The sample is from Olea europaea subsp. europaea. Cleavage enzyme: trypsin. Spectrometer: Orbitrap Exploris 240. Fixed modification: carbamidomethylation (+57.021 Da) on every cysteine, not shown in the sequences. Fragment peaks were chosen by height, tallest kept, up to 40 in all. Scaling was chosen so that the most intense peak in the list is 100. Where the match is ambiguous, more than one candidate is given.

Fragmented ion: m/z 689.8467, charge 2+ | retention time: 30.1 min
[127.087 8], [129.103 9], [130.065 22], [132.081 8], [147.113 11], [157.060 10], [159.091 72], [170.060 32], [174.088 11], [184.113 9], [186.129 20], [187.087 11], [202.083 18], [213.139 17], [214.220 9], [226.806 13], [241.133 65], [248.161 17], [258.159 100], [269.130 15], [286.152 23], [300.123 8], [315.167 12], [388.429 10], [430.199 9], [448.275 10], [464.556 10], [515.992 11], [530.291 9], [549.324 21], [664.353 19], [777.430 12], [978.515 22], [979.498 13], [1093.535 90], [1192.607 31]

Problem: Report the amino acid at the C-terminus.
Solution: The residue is lysine (K).

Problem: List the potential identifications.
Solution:
#1 WVDSNIDTTVTK (prob. 99%)

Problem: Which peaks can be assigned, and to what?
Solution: y_1-18 at 129.103; y_1 at 147.113; Imm-W at 159.091; internal SN-28 at 174.088; internal SN at 202.083; y_2 at 248.161; a_2 at 258.159; b_2 at 286.152; internal SNI at 315.167; y_4 at 448.275; y_5 at 549.324; y_6 at 664.353; y_7 at 777.430; y_9 at 978.515; y_10 at 1093.535; y_11 at 1192.607

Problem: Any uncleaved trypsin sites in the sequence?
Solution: No, none.